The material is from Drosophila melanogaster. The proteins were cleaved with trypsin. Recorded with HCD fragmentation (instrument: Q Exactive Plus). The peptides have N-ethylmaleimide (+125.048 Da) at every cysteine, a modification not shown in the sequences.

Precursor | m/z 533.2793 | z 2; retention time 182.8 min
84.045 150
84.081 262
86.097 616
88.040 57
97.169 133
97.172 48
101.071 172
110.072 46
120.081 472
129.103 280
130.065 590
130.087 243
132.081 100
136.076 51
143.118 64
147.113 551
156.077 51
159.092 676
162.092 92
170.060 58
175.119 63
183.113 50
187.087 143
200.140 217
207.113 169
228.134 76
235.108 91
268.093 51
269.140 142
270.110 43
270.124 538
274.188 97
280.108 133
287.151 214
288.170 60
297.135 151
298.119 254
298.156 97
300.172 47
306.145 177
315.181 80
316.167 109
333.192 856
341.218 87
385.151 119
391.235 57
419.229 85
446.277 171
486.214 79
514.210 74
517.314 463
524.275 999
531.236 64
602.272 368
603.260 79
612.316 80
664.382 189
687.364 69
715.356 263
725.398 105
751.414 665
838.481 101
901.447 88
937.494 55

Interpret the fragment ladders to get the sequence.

In neutral form, the 2+ precursor at m/z 533.2793 has a mass of 1064.544 Da.

y ions: C-terminus first, starting mass water plus a proton (19.018):
y1 147.113: +128.095 = K
y2 333.192: +186.079 = W
y3 446.277: +113.085 = L/I
y4 517.314: +71.037 = A
y5 664.382: +147.068 = F
y6 751.414: +87.032 = S
y7 937.494: +186.080 = W
From: last y ion; to: whole peptide (MH+); difference: 128.06 = Q

The peptide in the match is QWSFAIWK, at 1064.544 Da by calculation. Note that the steps do not separate L from I.

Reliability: 99%
Peak assignments:
84.045	Imm-Q-NH3
84.081	Imm-K-NH3
86.097	Imm-L/I
101.071	a1
120.081	Imm-F
129.103	y1-H2O
130.087	y1-NH3
147.113	y1
159.092	Imm-W
207.113	int SF-CO
235.108	int SF
287.151	a2
297.135	b2-H2O
298.119	b2-NH3
300.172	int IW
306.145	int SFA
315.181	y2-H2O
316.167	y2-NH3
333.192	y2
385.151	b3-NH3
419.229	int SFAI
446.277	y3
517.314	y4
524.275	p-H2O(2+)
531.236	b4-H2O
602.272	b5-H2O
603.260	b5-NH3
664.382	y5
715.356	b6-H2O
751.414	y6
937.494	y7